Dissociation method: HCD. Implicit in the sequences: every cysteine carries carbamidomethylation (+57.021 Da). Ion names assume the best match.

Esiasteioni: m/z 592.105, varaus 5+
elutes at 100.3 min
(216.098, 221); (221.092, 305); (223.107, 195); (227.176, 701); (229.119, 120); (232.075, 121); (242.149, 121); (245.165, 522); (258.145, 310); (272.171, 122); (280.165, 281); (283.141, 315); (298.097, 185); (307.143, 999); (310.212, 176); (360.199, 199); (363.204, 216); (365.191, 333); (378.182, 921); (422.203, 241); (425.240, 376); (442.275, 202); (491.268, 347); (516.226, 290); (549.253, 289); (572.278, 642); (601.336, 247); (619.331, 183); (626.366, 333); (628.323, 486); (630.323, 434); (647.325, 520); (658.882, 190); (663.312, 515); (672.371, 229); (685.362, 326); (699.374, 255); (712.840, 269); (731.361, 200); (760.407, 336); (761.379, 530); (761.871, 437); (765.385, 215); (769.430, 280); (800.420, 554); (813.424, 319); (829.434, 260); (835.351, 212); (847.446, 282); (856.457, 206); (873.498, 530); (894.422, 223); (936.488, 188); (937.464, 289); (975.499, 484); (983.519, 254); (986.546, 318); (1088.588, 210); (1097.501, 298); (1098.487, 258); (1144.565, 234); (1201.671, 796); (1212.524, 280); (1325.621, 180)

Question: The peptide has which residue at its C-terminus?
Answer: That is lysine (K).

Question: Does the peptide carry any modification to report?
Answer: No.

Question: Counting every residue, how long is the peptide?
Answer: It has 27 residues.

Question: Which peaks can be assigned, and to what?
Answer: 216.098 -> SAG internal, 221.092 -> GY internal, 227.176 -> b2, 229.119 -> LD internal, 232.075 -> AC internal, 242.149 -> QI internal, 283.141 -> PGQ internal, 298.097 -> CH internal, 307.143 -> y2, 310.212 -> PVL internal, 365.191 -> LNH internal, 378.182 -> y3, 425.240 -> PVLD internal, 491.268 -> y4, 549.253 -> y9^2, 601.336 -> b12^2, 628.323 -> y5, 663.312 -> y11^2, 699.374 -> y6, 712.840 -> y12^2, 761.379 -> y13^2, 800.420 -> y7, 856.457 -> b8-NH3, 873.498 -> b8, 937.464 -> y8, 1097.501 -> y9, 1201.671 -> b12, 1212.524 -> y10, 1325.621 -> y11

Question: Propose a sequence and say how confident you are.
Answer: IILNHPGQISAGYAPVLDCHTAHIACK
Certainty: 99%

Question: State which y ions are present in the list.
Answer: y2, y3, y4, y5, y6, y7, y8, y9, y10, y11, y12 and y13.

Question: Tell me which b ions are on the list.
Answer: b2, b8 and b12.

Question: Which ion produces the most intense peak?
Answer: At m/z 307.143 the ion is y2, which denotes the last 2 residues (CK), charge 1+.